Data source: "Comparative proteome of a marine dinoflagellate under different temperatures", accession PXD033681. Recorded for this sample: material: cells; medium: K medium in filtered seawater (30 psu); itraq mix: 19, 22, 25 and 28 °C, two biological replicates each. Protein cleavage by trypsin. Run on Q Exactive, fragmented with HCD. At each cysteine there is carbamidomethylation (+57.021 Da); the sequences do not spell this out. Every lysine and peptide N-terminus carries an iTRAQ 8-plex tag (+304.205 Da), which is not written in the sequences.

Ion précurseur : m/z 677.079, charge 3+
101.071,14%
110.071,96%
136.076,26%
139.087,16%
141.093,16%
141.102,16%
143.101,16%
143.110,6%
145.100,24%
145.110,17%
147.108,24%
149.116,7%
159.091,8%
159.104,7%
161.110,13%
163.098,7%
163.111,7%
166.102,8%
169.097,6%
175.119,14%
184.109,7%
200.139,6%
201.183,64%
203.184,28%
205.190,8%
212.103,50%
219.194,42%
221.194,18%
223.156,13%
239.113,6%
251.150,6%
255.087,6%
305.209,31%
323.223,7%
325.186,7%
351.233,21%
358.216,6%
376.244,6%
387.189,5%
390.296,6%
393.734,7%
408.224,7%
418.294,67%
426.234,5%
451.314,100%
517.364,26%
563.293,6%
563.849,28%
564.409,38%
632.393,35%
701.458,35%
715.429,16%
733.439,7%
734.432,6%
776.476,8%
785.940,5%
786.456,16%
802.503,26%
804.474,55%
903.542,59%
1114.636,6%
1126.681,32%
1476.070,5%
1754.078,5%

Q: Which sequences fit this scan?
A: IVDTAVPNLTHIK 0.99

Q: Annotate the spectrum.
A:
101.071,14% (?)
110.071,96% (Imm-H)
136.076,26% (?)
139.087,16% (?)
141.093,16% (?)
141.102,16% (?)
143.101,16% (?)
143.110,6% (?)
145.100,24% (?)
145.110,17% (?)
147.108,24% (?)
149.116,7% (?)
159.091,8% (?)
159.104,7% (?)
161.110,13% (?)
163.098,7% (?)
163.111,7% (?)
166.102,8% (?)
169.097,6% (?)
175.119,14% (?)
184.109,7% (PN-CO internal)
200.139,6% (?)
201.183,64% (?)
203.184,28% (?)
205.190,8% (?)
212.103,50% (PN internal)
219.194,42% (?)
221.194,18% (?)
223.156,13% (HI-CO internal)
239.113,6% (TH internal)
251.150,6% (HI internal)
255.087,6% (?)
305.209,31% (whole tag)
323.223,7% (?)
325.186,7% (PNL internal)
351.233,21% (y(3)(2+))
358.216,6% (?)
376.244,6% (?)
387.189,5% (VDTA internal)
390.296,6% (a(1))
393.734,7% (?)
408.224,7% (?)
418.294,67% (b(1))
426.234,5% (PNLT internal)
451.314,100% (y(1))
517.364,26% (b(2))
563.293,6% (PNLTH internal)
563.849,28% (y(7)(2+))
564.409,38% (y(2))
632.393,35% (b(3))
701.458,35% (y(3))
715.429,16% (b(4)-H2O)
733.439,7% (b(4))
734.432,6% (?)
776.476,8% (a(5))
785.940,5% (?)
786.456,16% (b(5)-H2O)
802.503,26% (y(4))
804.474,55% (b(5))
903.542,59% (b(6))
1114.636,6% (b(8))
1126.681,32% (y(7))
1476.070,5% (?)
1754.078,5% (?)